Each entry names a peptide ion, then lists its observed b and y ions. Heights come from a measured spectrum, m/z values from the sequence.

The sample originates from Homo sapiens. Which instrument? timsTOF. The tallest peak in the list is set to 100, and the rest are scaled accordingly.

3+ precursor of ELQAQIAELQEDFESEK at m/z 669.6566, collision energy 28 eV
492.230 40 y4+
506.217 65 y8++
570.288 44 b5+
627.280 73 y10++
683.372 28 b6+
754.409 100 b7+
883.368 58 y7+
883.452 45 b8+
1124.511 91 y9+

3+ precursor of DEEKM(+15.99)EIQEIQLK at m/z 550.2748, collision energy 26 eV
389.650 58 b6++
500.787 52 y8++
501.340 27 y4+
630.382 58 y5+
638.352 66 y10++
649.250 73 b5+
702.874 52 y11++
758.441 70 y6+
778.292 100 b6+
871.525 47 y7+
891.376 59 b7+
1000.567 47 y8+
1019.435 64 b8+

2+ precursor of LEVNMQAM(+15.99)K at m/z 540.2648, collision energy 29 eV
243.134 54 b2+
365.185 62 y3+
493.244 33 y4+
624.284 44 y5+
738.327 50 y6+
837.396 100 y7+
966.438 52 y8+

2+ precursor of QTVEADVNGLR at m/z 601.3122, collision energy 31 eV
345.224 55 y3+
558.336 98 y5+
673.363 50 y6+
744.400 36 y7+
873.442 69 y8+
972.511 46 y9+
1073.559 100 y10+

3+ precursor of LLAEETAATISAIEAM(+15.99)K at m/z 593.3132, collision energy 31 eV
365.185 49 y3+
427.255 55 b4+
439.736 78 y8++
494.228 7 y4+
607.312 41 y5+
678.349 95 y6+
765.381 46 y7+
900.467 100 b9+
979.513 53 y9+
1121.587 42 y11+